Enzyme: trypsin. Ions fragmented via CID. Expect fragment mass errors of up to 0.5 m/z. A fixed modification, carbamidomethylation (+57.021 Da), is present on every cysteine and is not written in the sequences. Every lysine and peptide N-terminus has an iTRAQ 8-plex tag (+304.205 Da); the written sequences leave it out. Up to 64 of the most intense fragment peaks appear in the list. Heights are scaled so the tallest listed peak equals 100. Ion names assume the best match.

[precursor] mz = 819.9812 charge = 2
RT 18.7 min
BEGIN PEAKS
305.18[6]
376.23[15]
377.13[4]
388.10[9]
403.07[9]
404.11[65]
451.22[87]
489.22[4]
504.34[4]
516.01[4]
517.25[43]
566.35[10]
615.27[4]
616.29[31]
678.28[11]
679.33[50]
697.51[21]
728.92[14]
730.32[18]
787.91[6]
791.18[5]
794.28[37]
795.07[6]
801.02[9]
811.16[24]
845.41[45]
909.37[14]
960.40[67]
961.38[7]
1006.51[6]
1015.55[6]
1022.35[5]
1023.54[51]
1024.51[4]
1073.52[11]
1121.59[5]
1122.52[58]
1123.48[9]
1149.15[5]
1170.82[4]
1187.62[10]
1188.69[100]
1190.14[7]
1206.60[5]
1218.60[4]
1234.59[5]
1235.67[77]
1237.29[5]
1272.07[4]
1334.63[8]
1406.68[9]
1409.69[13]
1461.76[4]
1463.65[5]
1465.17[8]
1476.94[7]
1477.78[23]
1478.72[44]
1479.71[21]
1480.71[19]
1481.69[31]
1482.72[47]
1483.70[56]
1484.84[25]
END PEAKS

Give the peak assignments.
376.23 a1
404.11 b1
451.22 y1
489.22 a2
517.25 b2
566.35 y2
616.29 b3
679.33 y3
730.32 b4
794.28 y4
811.16 precursor-H2O^2+
845.41 b5
909.37 y5
960.40 b6
961.38 b6 isotope
1006.51 y6-NH3
1023.54 y6
1024.51 y6 isotope
1073.52 b7
1122.52 y7
1123.48 y7 isotope
1188.69 b8
1218.60 y8-NH3
1235.67 y8

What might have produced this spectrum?
VIVNDDLDK 0.99

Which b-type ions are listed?
b1, b2, b3, b4, b5, b6, b7 and b8.

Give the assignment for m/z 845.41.
It is b5 at m/z 845.41: the first 5 residues (VIVND), charge 1+.

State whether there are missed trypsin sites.
No missed sites.

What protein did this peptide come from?
Guanylate kinase (GUK1, P15454), residues 166 to 174.